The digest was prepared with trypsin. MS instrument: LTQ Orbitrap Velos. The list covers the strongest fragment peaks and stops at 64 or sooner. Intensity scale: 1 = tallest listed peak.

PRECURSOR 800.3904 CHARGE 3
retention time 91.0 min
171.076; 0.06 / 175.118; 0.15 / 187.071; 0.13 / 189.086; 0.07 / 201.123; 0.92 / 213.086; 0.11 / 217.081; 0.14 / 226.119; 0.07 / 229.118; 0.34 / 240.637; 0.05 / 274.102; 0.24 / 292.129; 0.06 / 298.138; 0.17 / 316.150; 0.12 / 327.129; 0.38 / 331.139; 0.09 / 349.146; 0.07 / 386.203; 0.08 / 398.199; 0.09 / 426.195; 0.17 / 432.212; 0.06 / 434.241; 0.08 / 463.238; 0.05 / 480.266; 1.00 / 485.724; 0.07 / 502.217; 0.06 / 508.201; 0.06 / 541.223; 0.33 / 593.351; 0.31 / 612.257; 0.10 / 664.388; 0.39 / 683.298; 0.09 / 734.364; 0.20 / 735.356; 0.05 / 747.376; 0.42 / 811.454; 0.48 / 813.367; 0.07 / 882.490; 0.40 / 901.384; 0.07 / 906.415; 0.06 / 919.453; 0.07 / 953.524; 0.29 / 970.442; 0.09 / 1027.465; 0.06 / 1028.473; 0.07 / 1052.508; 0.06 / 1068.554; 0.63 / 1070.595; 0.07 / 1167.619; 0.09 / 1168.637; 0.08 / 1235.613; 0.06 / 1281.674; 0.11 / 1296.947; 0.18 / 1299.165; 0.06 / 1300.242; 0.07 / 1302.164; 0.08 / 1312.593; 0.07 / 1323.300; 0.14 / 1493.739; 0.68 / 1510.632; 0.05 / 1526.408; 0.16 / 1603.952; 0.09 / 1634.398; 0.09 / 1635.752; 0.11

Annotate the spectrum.
175.118 [y1], 187.071 [EG internal], 189.086 [SE-28 internal], 201.123 [a2], 213.086 [PD internal], 217.081 [SE internal], 229.118 [b2], 240.637 [y4^2], 274.102 [SEG internal], 292.129 [GFS internal], 298.138 [b3-18], 316.150 [b3], 327.129 [PDN internal], 426.195 [PDNV internal], 463.238 [y4-17], 480.266 [y4], 502.217 [b5], 541.223 [PDNVD internal], 593.351 [y5], 612.257 [PDNVDA internal], 664.388 [y6], 747.376 [y14^2], 811.454 [y7], 882.490 [y8], 906.415 [b9], 953.524 [y9], 1068.554 [y10], 1167.619 [y11], 1281.674 [y12], 1493.739 [y14]

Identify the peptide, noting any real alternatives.
N[Deamidated]ISEGFSGIPDNVDAAFALPAHR
Match confidence: 0.98
Alternatives: none